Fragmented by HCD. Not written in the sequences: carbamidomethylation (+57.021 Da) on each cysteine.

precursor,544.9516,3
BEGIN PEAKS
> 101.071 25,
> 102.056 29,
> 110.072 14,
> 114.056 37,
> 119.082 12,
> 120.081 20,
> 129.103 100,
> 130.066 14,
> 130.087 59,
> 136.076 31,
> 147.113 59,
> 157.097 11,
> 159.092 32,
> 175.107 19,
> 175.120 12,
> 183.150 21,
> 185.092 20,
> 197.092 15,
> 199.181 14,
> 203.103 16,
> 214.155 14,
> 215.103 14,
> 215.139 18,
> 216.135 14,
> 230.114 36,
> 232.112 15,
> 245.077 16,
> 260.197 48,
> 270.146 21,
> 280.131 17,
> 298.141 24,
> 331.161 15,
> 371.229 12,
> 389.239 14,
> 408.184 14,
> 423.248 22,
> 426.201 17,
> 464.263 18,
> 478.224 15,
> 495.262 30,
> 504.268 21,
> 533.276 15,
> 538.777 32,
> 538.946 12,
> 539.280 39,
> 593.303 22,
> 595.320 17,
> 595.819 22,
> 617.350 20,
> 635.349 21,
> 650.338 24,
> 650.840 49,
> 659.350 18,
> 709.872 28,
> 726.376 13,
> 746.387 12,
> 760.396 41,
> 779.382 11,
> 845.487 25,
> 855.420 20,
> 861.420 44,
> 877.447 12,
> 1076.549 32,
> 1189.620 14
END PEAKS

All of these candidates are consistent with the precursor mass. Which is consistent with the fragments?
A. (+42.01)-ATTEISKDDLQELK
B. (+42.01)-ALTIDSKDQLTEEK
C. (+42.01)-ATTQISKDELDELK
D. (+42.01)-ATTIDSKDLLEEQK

Answer C: (+42.01)-ATTQISKDELDELK. In terms of matched b and y ions, the counts are 8 for A, 5 for B, 17 for C and 6 for D.

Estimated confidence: 99%
What each peak is: y1+ at 147.113, y2+ at 260.197, y3+ at 389.239, y4+ at 504.268, y5+ at 617.350, y6+ at 746.387, y7+ at 861.420, y8++ at 495.262, y9+ at 1076.549, y9++ at 538.777, y10+ at 1189.620, y10++ at 595.320, y11++ at 659.350, y12++ at 709.872, y13++ at 760.396, b1+ at 114.056, b2+ at 215.103, y1-H2O+ at 129.103, y1-NH3+ at 130.087, y3-H2O+ at 371.229, y11-H2O++ at 650.338, y11-NH3++ at 650.840, b2-H2O+ at 197.092, b3-H2O+ at 298.141, b4-H2O+ at 426.201, parent-H2O+++ at 538.946, parent-NH3+++ at 539.280, TT-CO internal at 175.107, TT-H2O internal at 185.092, TT internal at 203.103, SK internal at 216.135, TQ internal at 230.114, DE internal at 245.077, TTQ internal at 331.161, imm Q at 101.071, imm E at 102.056, y10++ 13C at 595.819